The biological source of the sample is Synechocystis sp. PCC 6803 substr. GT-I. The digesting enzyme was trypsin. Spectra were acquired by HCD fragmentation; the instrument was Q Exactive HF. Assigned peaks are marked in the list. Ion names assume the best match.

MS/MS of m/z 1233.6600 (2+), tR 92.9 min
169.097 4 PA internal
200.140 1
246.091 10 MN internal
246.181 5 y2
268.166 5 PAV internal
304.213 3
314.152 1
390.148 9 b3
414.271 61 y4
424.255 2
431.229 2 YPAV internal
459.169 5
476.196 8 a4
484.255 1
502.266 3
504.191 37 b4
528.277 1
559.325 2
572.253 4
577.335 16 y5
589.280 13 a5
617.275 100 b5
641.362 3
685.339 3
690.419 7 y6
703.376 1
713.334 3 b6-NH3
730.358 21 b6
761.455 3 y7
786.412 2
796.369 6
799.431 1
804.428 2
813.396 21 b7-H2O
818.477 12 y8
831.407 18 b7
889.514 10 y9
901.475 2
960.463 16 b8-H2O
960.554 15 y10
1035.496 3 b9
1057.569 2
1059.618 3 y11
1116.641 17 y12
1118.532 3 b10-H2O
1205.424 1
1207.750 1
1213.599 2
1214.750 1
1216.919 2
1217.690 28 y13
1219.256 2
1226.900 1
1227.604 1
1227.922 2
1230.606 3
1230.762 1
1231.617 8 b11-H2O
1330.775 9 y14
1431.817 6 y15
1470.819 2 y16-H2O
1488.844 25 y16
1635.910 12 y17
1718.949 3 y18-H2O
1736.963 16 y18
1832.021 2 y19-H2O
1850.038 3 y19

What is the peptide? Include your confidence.
[Gln->pyro-Glu]-QFMNLLTFGTITGVAAGALYPAVK
How sure: high
Other candidates: none found

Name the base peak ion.
You are looking at b5 at m/z 617.275, which corresponds to the first 5 residues (QFMNL), charge 1+.

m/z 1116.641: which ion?
m/z 1116.641 is identified as y12, representing the last 12 residues (GVAAGALYPAVK), charge 1+.